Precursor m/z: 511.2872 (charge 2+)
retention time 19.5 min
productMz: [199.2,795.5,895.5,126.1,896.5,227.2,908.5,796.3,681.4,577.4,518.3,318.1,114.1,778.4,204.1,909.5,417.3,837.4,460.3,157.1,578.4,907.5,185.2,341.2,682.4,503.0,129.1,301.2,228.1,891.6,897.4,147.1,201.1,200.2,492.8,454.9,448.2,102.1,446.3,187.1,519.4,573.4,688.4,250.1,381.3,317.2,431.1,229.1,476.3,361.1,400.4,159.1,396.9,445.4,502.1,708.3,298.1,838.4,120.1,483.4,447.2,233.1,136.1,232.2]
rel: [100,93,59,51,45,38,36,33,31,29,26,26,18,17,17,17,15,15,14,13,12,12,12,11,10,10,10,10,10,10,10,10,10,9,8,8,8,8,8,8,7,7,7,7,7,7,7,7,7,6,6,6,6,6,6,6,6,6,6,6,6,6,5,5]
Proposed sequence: ILNYTVNGK, near certain, 99%
Monoisotopic mass: 1020.5604 Da | Precursor error: -0.5 ppm | Explained intensity: 54% | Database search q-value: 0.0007 | Species: Ruminiclostridium cellulolyticum | Peptide ends: one end was not made by the enzyme | Order taken from the database: none
Peak annotations:
199.2 a2
795.5 y7
227.2 b2
908.5 y8
796.3 y7 isotope
681.4 y6
577.4 a5
518.3 y5
318.1 y3
778.4 y7-NH3
204.1 y2
909.5 y8 isotope
417.3 y4
341.2 b3
682.4 y6 isotope
129.1 y1-H2O
301.2 y3-NH3
147.1 y1
454.9 y8++
187.1 y2-NH3
519.4 y5 isotope
476.3 a4
136.1 imm(Y)

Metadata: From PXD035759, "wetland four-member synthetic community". Recorded for this sample: organism: Ruminiclostridium cellulolyticum + Desulfovibrio vulgaris + Methanospirillum hungatei + Methanosaeta concilii; strain: H10 + Hildenborough + JF-1 + GP6; material: cells (quad-culture cell pellet); medium: modified VM medium with 10 g/L cellulose. Cleavage enzyme: trypsin. The peptide ions were fragmented by HCD; the mass spectrometer was LTQ Orbitrap Elite. Fragment tolerance: 0.5 m/z.